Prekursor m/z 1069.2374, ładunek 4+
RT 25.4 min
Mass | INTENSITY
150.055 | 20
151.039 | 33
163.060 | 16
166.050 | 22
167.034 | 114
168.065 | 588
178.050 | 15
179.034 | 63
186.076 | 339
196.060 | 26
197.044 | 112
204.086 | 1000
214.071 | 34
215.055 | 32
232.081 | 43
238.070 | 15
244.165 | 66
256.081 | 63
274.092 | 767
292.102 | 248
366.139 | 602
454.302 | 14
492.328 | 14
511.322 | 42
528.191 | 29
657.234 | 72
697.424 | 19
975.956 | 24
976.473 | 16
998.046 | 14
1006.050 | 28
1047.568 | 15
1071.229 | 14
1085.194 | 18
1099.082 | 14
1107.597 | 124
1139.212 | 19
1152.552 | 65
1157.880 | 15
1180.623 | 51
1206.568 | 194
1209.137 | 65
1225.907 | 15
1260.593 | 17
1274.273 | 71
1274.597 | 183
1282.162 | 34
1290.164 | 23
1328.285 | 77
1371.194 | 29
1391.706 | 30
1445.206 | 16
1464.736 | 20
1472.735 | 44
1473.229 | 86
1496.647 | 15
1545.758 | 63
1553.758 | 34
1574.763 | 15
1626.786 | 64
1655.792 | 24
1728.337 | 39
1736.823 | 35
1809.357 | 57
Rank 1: KLHINHNN(HexNAc5Hex5Fuc1NeuAc1)LTESVGPLPK
Confidence in the match: 90%
Elemental formula: C176H289N33O88
Calculated mass: 4272.9154 Da
Error: +1.2 ppm
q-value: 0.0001
Observed mass: 4272.920 Da
Order not shown by the fragments: K1-I4, N5-E11, S12-V13, P15-L16, P17-K18
What each peak is:
204.086,ox HexNAc
274.092,ox NeuAc-H2O
366.139,ox HexHexNAc
168.065,ox HexNAc-2H2O
186.076,ox HexNAc-H2O
292.102,ox NeuAc
1107.597,Y1++
657.234,ox HexHexNAcNeuAc
244.165,y2
1209.137,Y2++
1180.623,Y1+Fuc++
511.322,y5
1282.162,Y2+Fuc++
528.191,ox Hex2HexNAc
1371.194,Y4++
1006.050,Y0++
1290.164,Y3++
697.424,y7
492.328,b4
454.302,y4

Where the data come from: The digesting enzyme was trypsin. Fragmented by HCD.